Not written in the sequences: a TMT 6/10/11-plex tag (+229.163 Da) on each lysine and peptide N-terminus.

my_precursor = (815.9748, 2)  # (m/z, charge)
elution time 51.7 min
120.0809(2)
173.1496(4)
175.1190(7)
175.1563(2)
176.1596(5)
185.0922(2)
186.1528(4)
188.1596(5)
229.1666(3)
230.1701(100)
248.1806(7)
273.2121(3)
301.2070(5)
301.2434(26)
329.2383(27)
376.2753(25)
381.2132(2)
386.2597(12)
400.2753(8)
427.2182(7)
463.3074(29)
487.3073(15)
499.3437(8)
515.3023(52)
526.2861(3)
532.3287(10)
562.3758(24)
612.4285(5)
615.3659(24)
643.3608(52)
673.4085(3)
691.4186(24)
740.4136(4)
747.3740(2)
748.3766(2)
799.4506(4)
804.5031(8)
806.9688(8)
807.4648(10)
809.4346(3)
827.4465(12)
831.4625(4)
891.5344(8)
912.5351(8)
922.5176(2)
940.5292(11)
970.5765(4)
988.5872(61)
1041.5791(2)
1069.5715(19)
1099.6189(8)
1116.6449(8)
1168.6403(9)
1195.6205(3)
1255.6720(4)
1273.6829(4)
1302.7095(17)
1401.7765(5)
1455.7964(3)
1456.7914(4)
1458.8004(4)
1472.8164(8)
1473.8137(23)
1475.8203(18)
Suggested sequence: VGEQPSIEVSK
Conf.: 99%
Mods: only the fixed ones; Intensity explained: 80%; Bond coverage: 10 of 10; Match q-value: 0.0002; Organism: Drosophila melanogaster; Observed mass: 1629.935 Da
Interpreted peaks:
| m/z | ion |
|---|---|
| 185.0922 | int. PS |
| 230.1701 | cleaved tag |
| 301.2434 | a1 |
| 329.2383 | b1 |
| 376.2753 | y1 |
| 386.2597 | b2 |
| 427.2182 | int. PSIE |
| 463.3074 | y2 |
| 487.3073 | a3 |
| 515.3023 | b3 |
| 526.2861 | int. PSIEV |
| 562.3758 | y3 |
| 615.3659 | a4 |
| 643.3608 | b4 |
| 673.4085 | y4-H2O |
| 691.4186 | y4 |
| 740.4136 | b5 |
| 799.4506 | a6 |
| 804.5031 | y5 |
| 806.9688 | precursor-H2O++ |
| 807.4648 | precursor-NH3++ |
| 809.4346 | b6-H2O |
| 827.4465 | b6 |
| 891.5344 | y6 |
| 912.5351 | a7 |
| 922.5176 | b7-H2O |
| 940.5292 | b7 |
| 970.5765 | y7-H2O |
| 988.5872 | y7 |
| 1041.5791 | a8 |
| 1069.5715 | b8 |
| 1099.6189 | y8-NH3 |
| 1116.6449 | y8 |
| 1168.6403 | b9 |
| 1255.6720 | b10 |
| 1302.7095 | y10 |

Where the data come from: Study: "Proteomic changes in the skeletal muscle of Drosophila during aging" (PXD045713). Source species: Drosophila melanogaster. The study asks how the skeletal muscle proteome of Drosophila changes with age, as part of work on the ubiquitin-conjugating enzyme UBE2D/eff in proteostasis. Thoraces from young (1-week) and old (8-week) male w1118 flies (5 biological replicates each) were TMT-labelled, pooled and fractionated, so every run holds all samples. The sample: run type: fraction series; strain: w1118; material: thorax (skeletal muscle), male; mixed conditions: age 1 week and 8 weeks; fraction: 13. The proteins underwent trypsin digestion. Instrument used: Orbitrap Fusion. Fragmentation used: HCD.